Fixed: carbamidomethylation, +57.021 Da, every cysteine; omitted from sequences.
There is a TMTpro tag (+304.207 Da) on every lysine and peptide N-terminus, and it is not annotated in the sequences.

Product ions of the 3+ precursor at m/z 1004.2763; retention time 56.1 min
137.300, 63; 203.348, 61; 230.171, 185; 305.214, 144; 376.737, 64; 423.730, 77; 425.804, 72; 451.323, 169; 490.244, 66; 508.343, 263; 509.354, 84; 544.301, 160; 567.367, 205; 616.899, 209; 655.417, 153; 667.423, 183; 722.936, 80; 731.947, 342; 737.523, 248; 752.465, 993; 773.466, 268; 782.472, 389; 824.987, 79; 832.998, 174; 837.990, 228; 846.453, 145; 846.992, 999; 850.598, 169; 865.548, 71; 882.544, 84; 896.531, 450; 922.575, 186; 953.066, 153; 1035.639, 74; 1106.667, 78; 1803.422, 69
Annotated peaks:
- y1 +K, 451.323
- y2 +G, 508.343
- y3 +F, 655.417
- y4 +P, 752.465
- y4++, 376.737
- y5 +L, 865.548
- y6 +G, 922.575
- y7 +L, 1035.639
- b1 +K, 737.523
- b2 +L, 850.598
- b2++, 425.804
- b5++ +PGE, 567.367
- b6++ +V, 616.899
- b7++ +T, 667.423
- b8++ +E, 731.947
- b9++ +T, 782.472
- b10++ +E, 846.992
- b11++ +V, 896.531
- b12++ +I, 953.066
- b8-H2O++, 722.936
- b9-H2O++, 773.466
- b10-H2O++, 837.990
- tag ion, 305.214
Rank 1: KLPGEVTETEVIALGLPFGK, 99%
Modified residues: only the fixed ones | Elemental formula: C121[13C]21H235N25[15N]6O38 | Monoisotopic mass: 3009.7936 Da | Error: +4.5 ppm | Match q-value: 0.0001 | Organism: Mus musculus

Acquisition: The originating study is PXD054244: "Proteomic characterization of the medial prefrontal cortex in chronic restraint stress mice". The sample under study is from Mus musculus. Recorded for this sample: material: medial prefrontal cortex. Digestion of the proteins employed trypsin. Acquisition instrument: Orbitrap Fusion Lumos.